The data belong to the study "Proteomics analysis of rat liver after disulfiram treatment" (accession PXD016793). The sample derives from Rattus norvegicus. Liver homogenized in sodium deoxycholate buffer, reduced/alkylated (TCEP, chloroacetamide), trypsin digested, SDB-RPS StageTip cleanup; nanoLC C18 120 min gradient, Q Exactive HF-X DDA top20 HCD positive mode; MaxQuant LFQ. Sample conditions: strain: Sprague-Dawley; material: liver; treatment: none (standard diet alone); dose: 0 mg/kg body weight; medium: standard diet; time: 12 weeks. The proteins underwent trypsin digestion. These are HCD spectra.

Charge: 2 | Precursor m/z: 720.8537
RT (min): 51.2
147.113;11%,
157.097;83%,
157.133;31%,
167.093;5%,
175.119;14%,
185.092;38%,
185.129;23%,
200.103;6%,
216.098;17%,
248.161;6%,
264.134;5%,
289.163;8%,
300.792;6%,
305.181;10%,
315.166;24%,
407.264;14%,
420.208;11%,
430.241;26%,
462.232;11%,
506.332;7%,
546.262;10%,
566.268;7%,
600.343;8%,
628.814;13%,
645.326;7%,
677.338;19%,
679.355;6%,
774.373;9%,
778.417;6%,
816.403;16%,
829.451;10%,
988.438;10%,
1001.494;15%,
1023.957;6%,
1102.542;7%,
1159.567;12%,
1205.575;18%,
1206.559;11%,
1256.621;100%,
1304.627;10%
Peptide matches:
  SPPGTGDTQGLPASR (fairly high, 90%)
Modified residues: none
Chemical formula: C59H97N19O23
Explained intensity: 56%
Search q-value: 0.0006
Source protein: Fam134c protein (Retreg3, B2GV94)
Residues: 360-374
Species: Rattus norvegicus
Annotation:
- y1 +R, 175.119
- y4 +PAS, 430.241
- y6 +GL, 600.343
- y8 +TQ, 829.451
- y10 +GD, 1001.494
- y11 +T, 1102.542
- y12 +G, 1159.567
- y13 +P, 1256.621
- y13²⁺, 628.814
- y14²⁺ +P, 677.338
- b2 +SP, 185.092
- b3-H2O, 264.134
- a2, 157.097
- int(GTG), 216.098